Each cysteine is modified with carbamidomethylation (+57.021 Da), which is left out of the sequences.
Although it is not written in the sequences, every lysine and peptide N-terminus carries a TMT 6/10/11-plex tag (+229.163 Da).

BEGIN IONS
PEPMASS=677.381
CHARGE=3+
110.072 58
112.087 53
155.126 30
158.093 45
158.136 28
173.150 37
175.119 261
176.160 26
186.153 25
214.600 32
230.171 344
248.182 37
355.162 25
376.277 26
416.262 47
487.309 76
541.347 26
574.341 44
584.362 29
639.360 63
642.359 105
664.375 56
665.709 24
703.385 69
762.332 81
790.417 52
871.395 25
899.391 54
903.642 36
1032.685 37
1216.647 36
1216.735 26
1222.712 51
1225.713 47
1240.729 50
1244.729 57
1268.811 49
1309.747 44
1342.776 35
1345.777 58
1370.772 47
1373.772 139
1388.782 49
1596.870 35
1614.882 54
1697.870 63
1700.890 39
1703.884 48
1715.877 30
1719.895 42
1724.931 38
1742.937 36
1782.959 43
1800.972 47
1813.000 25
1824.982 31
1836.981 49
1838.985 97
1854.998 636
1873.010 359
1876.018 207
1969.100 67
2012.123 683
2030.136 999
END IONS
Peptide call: CGAEDHVEAVKK - probable, 90%
Modifications: only the fixed ones; Elemental formula: C79[13C]12H151N20[15N]3O26S; Calculated monoisotopic mass: 2029.1235 Da; Share of listed intensity explained: 28%; Bonds covered: 5 of 11; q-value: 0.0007; Taxon: Homo sapiens; Order not fixed by the main ion series: C1-D5, A9-K11
Marked peaks:
2030.136	prec
230.171	whole tag
762.332	b5
110.072	H immonium
899.391	b6
1268.811	y7
1032.685	y5
903.642	y4
376.277	y1
871.395	a6

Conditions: The sample derives from Homo sapiens. Experimental condition: strain: iPSC line with NKX2-1 GFP and SFTPC tdTomato reporters; material: iPSC-derived alveolar epithelial type 2 cells; genotype: doxycycline-inducible KRAS G12D in AAVS1; extract: whole proteome; tmt mix: doxycycline vs vehicle. The proteins were cleaved with trypsin. For these measurements the instrument was Q Exactive HF-X. Fragments with a clear isotope pattern were recalculated as singly charged ions.